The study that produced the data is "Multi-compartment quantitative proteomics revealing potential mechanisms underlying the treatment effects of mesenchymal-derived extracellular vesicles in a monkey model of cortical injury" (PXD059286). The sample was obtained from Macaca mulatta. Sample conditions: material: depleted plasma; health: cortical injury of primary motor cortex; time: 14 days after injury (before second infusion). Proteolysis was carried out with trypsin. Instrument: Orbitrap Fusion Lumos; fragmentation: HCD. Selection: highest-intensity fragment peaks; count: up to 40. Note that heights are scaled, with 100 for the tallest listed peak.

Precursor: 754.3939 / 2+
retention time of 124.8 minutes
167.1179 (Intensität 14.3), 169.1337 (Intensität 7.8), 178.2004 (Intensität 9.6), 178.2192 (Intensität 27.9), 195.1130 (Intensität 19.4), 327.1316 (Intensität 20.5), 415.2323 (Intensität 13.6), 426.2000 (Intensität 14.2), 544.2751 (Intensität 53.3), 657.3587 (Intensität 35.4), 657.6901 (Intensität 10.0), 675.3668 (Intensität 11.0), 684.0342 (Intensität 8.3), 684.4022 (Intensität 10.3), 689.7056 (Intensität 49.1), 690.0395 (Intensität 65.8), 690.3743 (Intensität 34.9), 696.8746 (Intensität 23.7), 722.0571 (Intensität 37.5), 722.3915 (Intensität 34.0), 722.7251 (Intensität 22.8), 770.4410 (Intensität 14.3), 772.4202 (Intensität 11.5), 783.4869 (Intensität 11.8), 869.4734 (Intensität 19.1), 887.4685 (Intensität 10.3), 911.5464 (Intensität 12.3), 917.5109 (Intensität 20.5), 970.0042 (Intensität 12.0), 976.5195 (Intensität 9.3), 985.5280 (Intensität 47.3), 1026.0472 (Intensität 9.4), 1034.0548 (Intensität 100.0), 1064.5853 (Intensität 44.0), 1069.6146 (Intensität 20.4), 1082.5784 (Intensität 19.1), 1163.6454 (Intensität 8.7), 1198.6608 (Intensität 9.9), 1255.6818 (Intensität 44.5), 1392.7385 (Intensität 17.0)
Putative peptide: GDATVFFILPNEGK
Confidence in the match: 90%
Molecular formula: C70H106N16O21; Mass error: +0.9 ppm; Matched intensity: 22%; Backbone bonds with an ion: 6 of 13
Annotated peaks:
167.1179 (Intensität 14.3) = none, 169.1337 (Intensität 7.8) = none, 178.2004 (Intensität 9.6) = none, 178.2192 (Intensität 27.9) = none, 195.1130 (Intensität 19.4) = none, 327.1316 (Intensität 20.5) = b4-H2O, 415.2323 (Intensität 13.6) = none, 426.2000 (Intensität 14.2) = b5-H2O, 544.2751 (Intensität 53.3) = y5, 657.3587 (Intensität 35.4) = y6, 657.6901 (Intensität 10.0) = none, 675.3668 (Intensität 11.0) = none, 684.0342 (Intensität 8.3) = none, 684.4022 (Intensität 10.3) = none, 689.7056 (Intensität 49.1) = none, 690.0395 (Intensität 65.8) = none, 690.3743 (Intensität 34.9) = none, 696.8746 (Intensität 23.7) = none, 722.0571 (Intensität 37.5) = none, 722.3915 (Intensität 34.0) = none, 722.7251 (Intensität 22.8) = none, 770.4410 (Intensität 14.3) = y7, 772.4202 (Intensität 11.5) = none, 783.4869 (Intensität 11.8) = none, 869.4734 (Intensität 19.1) = none, 887.4685 (Intensität 10.3) = none, 911.5464 (Intensität 12.3) = none, 917.5109 (Intensität 20.5) = y8, 970.0042 (Intensität 12.0) = none, 976.5195 (Intensität 9.3) = none, 985.5280 (Intensität 47.3) = none, 1026.0472 (Intensität 9.4) = none, 1034.0548 (Intensität 100.0) = none, 1064.5853 (Intensität 44.0) = y9, 1069.6146 (Intensität 20.4) = none, 1082.5784 (Intensität 19.1) = none, 1163.6454 (Intensität 8.7) = y10, 1198.6608 (Intensität 9.9) = none, 1255.6818 (Intensität 44.5) = none, 1392.7385 (Intensität 17.0) = none